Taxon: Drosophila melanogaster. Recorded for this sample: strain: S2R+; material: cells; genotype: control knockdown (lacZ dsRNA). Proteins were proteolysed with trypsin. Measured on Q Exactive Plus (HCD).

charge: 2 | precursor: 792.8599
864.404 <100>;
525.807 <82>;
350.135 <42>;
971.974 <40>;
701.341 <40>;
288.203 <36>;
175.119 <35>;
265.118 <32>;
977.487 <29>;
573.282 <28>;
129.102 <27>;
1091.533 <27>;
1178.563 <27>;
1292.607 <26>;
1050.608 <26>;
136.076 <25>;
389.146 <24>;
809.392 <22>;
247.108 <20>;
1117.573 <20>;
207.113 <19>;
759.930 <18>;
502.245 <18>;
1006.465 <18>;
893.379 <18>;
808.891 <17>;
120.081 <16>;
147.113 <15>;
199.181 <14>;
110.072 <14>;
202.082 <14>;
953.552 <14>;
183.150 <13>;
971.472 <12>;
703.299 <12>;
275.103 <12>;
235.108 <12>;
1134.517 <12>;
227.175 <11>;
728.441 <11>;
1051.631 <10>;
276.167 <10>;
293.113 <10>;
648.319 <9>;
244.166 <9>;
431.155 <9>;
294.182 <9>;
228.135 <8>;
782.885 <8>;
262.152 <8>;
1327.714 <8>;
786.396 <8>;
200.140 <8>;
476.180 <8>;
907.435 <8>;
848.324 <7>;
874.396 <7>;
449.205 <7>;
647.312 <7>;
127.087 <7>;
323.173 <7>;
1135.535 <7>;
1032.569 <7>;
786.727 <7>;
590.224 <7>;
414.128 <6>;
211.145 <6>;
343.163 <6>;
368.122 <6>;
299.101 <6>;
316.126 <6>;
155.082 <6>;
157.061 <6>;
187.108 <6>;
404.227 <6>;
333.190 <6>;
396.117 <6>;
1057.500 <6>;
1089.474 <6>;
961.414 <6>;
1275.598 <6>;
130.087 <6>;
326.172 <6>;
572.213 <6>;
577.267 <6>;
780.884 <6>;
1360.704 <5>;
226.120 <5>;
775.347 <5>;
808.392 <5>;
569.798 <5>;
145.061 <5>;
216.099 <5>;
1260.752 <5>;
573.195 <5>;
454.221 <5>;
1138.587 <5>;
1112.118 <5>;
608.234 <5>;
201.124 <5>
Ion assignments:
m/z 175.119: y1 +R
m/z 502.245: y3 +C(nem)V
m/z 573.282: y4 +A
m/z 701.341: y5 +Q
m/z 864.404: y6 +Y
m/z 977.487: y7 +I
m/z 1091.533: y8 +N
m/z 1178.563: y9 +S
m/z 1292.607: y10 +N
m/z 293.113: b2 +EY
m/z 608.234: b5 +NSN
m/z 275.103: b2-H2O
m/z 389.146: b3-H2O
m/z 476.180: b4-H2O
m/z 590.224: b5-H2O
m/z 703.299: b6-H2O
m/z 265.118: a2
m/z 316.126: internal NSN
m/z 136.076: immonium Y
First choice: EYNSNIYQAC(nem)VR
Posterior probability: 99%
Competing matches: none in contention
Calculated monoisotopic mass: 1583.7038 Da
Mass error: +0.9 ppm
Matched intensity: 34%
Bond coverage: 9 of 11
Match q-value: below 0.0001